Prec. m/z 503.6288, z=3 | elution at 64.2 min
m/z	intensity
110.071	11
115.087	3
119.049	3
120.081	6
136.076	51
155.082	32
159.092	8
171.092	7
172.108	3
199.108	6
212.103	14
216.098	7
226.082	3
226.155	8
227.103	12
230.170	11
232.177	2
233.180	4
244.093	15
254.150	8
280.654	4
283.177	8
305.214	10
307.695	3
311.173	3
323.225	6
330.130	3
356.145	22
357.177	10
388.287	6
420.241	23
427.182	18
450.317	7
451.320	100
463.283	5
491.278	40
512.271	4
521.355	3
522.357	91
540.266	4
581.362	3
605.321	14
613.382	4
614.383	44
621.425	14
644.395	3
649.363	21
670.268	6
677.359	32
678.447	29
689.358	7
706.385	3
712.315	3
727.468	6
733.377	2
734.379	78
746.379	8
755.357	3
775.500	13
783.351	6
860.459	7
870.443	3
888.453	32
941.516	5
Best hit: (tmtpro)-DAWGPGVAK(tmtpro) 99%
Monoisotopic mass: 1507.8644 Da
Precursor error: +0.1 ppm
Bonds covered: 8 of 8
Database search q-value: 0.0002
Neutral mass: 1507.865 Da
Order not fixed by the main ion series: none
Interpreted peaks: y1 (451.320), y2 (522.357), b4 (734.379), b2 (491.278), b6 (888.453), b3 (677.359), int. GP (155.082), y4 (678.447), b1 (420.241), a3 (649.363), int. GPG (212.103), y3 (621.425), y5 (775.500), whole tag (305.214), imm. W (159.092), int. PGV (254.150), a6 (860.459), a2 (463.283), int. GPGV (311.173), a4 (706.385), b6-H2O (870.443)

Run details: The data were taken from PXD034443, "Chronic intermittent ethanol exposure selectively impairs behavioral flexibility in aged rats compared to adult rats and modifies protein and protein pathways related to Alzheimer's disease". The sample was prepared from Rattus norvegicus. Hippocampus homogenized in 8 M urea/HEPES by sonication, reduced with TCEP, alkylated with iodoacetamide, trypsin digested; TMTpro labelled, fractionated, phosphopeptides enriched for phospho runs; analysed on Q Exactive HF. Experimental condition: material: hippocampus; time: young adult (8 weeks old at start); tmt mix: ethanol gavage and water gavage rats; fraction: 6. Digestion: trypsin. Spectra were acquired on Q Exactive HF.